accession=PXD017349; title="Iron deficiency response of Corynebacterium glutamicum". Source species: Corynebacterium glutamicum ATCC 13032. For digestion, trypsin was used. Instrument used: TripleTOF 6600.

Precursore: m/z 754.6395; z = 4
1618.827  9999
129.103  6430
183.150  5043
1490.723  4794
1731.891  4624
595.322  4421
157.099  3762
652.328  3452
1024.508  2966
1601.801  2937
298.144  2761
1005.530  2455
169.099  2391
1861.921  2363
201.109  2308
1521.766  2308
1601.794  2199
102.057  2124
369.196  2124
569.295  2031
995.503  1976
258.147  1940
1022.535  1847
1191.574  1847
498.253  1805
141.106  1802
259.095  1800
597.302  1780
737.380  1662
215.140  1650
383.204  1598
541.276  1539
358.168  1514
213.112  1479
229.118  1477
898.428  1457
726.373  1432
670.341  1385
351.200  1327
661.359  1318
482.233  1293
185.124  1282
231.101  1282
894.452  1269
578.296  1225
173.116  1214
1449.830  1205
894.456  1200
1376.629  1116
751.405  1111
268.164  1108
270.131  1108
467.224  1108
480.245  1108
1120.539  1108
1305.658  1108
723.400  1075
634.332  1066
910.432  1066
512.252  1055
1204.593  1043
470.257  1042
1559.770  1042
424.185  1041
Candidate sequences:
1. GVTPIGTEATVEEIPAELADRAAEYREK: 90%
Formula: C130H211N35O47; Monoisotopic mass: 3014.5197 Da; Backbone bonds with an ion: 10 of 27; Organism: Corynebacterium glutamicum; Residues the ladder does not order: G1-V2, P4-V11, A16-E17, L18-A19, R21-E24, Y25-K28
Assignments: imm. E 102.057 | a2+ 129.103 | b2+ 157.099 | internal-PA 169.099 | internal-VE 229.118 | internal-TE 231.101 | b3+ 258.147 | internal-EE 259.095 | y9++ 569.295 | y4-NH3+ 578.296 | y4+ 595.322 | y11-H2O++ 652.328 | y11++ 661.359 | b8-H2O+ 737.380 | y17++ 995.503 | y8-NH3+ 1005.530 | y8+ 1022.535 | y9-NH3+ 1120.539 | y10-NH3+ 1191.574 | y13+ 1521.766 | y14-NH3+ 1601.794 | y14+ 1618.827 | y15+ 1731.891